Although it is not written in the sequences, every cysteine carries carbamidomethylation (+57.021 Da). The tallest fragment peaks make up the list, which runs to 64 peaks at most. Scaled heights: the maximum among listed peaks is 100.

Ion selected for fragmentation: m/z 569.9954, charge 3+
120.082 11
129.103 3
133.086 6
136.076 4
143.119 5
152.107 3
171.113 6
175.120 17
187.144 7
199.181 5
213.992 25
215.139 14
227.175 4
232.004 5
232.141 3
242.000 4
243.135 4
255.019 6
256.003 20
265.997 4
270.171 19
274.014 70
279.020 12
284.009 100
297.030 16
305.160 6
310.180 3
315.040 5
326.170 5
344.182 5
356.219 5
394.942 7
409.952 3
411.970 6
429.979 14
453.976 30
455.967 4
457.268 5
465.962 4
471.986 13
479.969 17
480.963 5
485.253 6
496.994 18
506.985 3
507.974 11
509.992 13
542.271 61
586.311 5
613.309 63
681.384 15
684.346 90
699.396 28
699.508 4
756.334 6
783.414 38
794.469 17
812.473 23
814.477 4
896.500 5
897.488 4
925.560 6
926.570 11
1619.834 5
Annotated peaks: 175.12 is y1 +R; 485.25 is y3 +YF; 542.27 is y4 +G; 613.31 is y5 +A; 684.35 is y6 +A; 783.41 is y7 +V; 896.50 is y8 +L; 215.14 is b2 +LT; 344.18 is b3 +E; 457.27 is b4 +I; 699.40 is b6 +LE; 812.47 is b7 +L; 925.56 is b8 +L; 305.16 is y2-NH3; 326.17 is b3-H2O; 681.38 is b6-H2O; 794.47 is b7-H2O; 187.14 is a2; 143.12 is internal VA-CO; 171.11 is internal VA; 199.18 is internal IL-CO; 227.18 is internal IL; 243.14 is internal EI; 356.22 is internal EIL; 120.08 is F immonium; 136.08 is Y immonium
First choice: LTEILELLVAAGYFR, very strong
Modifications: none; Chemical formula: C81H130N18O22; Mass error: +2.1 ppm; Explained intensity: 48%; Backbone bonds with an ion: 11 of 14; Protein match: Coiled-coil domain-containing protein 93 (CCDC93, Q567U6); Protein's organism: Homo sapiens; Neutral mass: 1706.964 Da; Residues the ladder does not order: L1-T2, L5-E6, Y13-F14

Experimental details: The sample comes from Homo sapiens. Cleavage enzyme: trypsin. Note that fragmentation was by HCD.